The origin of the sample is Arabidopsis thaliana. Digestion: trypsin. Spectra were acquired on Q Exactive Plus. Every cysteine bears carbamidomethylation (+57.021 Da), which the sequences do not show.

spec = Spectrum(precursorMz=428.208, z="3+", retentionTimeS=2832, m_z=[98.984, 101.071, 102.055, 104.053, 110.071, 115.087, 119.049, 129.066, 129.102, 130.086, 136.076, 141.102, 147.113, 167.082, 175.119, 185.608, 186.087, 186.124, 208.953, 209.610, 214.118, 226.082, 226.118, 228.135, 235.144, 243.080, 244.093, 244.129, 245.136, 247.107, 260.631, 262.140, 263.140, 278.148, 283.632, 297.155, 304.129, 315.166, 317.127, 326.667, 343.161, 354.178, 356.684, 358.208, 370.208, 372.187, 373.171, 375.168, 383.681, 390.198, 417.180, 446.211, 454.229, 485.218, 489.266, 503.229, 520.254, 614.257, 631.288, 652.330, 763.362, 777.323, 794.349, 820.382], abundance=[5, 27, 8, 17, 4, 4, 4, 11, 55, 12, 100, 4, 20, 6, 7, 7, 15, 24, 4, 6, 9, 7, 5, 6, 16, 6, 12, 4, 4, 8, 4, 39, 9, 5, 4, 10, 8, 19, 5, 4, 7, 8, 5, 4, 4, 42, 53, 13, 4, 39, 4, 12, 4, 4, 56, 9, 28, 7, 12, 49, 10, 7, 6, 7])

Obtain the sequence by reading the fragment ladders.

The neutral mass calculated from the precursor m/z 428.208 and charge 3+ is 1281.602 Da.

The y ions, taken from the C-terminus, build up from water plus a proton (19.018):
y1 147.113: +128.095 = K
y2 262.140: +115.027 = D
y3 390.198: +128.058 = Q
y4 489.266: +99.068 = V
y5 652.330: +163.064 = Y
MH+ - last y ion: 630.28 = residues left unassigned

The b ions, taken from the N-terminus, build up from a proton (1.007):
b2 186.124: +185.117 = a mass that would fit G + K
b3 315.166: +129.042 = E
b4 446.211: +131.045 = M
b5 503.229: +57.018 = G
b6 631.288: +128.059 = Q
b7 794.349: +163.061 = Y

Result: [185.117]EMGQYVQDK, incomplete where a mass is shown.

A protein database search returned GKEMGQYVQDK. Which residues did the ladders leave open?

GK accounts for the 185.117 gap (calc. 185.116).
The whole peptide comes to 1281.602 Da, against 1281.602 measured.

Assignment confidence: 0.99
Annotation: 136.076 imm(Y), 489.266 y4+, 129.102 y1-H2O+, 373.171 y3-NH3+, 652.330 y5+, 372.187 y3-H2O+, 262.140 y2+, 390.198 y3+, 101.071 imm(Q), 186.124 b2+, 147.113 y1+, 315.166 b3+, 104.053 imm(M), 235.144 int YV-CO, 186.087 int GQ, 130.086 y1-NH3+, 631.288 b6+, 446.211 b4+, 244.093 int QD, 297.155 b3-H2O+, 763.362 y6-NH3+, 263.140 int YV, 503.229 b5+, 102.055 imm(E), 820.382 y7-NH3+, 614.257 b6-NH3+, 343.161 int VQD, 777.323 b7-NH3+, 228.135 int VQ, 794.349 b7+, 317.127 int MGQ, 485.218 b5-H2O+, 244.129 y2-H2O+, 245.136 y4++, 326.667 y5++